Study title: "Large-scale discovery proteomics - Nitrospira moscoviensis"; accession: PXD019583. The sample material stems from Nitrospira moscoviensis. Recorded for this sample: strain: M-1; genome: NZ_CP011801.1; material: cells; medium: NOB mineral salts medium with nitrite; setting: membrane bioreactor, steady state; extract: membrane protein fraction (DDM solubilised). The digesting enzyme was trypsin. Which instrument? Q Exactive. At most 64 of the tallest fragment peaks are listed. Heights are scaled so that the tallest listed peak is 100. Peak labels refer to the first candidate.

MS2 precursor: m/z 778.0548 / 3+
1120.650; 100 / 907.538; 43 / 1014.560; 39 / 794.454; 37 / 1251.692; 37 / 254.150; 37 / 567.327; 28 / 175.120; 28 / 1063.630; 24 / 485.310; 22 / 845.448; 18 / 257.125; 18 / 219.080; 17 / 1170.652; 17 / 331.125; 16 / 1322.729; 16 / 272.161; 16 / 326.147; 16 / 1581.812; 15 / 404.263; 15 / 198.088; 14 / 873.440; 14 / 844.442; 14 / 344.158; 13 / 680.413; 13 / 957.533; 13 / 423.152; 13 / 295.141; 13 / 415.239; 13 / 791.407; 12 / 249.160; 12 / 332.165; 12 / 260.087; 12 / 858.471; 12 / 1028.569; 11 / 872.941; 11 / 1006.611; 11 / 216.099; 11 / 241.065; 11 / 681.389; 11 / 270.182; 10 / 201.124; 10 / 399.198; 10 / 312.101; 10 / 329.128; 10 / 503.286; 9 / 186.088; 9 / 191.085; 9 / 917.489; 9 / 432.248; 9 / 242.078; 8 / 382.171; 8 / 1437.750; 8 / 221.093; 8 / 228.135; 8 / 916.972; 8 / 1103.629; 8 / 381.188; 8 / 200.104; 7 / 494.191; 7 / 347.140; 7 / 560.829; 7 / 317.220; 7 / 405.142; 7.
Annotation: y1 +R 175.120; y3 +TK 404.263; y4 +Y 567.327; y5 +I 680.413; y6 +N 794.454; y7 +I 907.538; y8 +V 1006.611; y9 +G 1063.630; y10 +G 1120.650; y10(2+) 560.829; y11 +M 1251.692; y12 +A 1322.729; y13 +D 1437.750; y15 +GS 1581.812; y15(2+) 791.407; y16(2+) +Y 872.941; b3 +GAQ 257.125; b4 +S 344.158; y10-NH3 1103.629; b4-H2O 326.147; internal SM-CO 191.085; internal QS-H2O 198.088; internal AQ 200.104; internal QS 216.099; internal SM 219.080; internal YG 221.093; internal IN 228.135; internal GSD-H2O 242.078; internal GSD 260.087; internal GVI 270.182; internal QSM-H2O 329.128; internal GSDA 331.125; internal SML 332.165; internal QSM 347.140; internal SDAM 405.142; internal YGSD 423.152; y16(2+) isotope 873.440
Call: GAQSMLYGSDAMGGVINIYTKR 0.99
Chemical formula: C100H162N28O32S2
Precursor mass error: +3.2 ppm
Explained intensity: 64%
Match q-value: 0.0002
Protein: Putative Vitamin B12 transporter BtuB (NITMOv2_1830, A0A0K2GBC1)
Organism: Nitrospira moscoviensis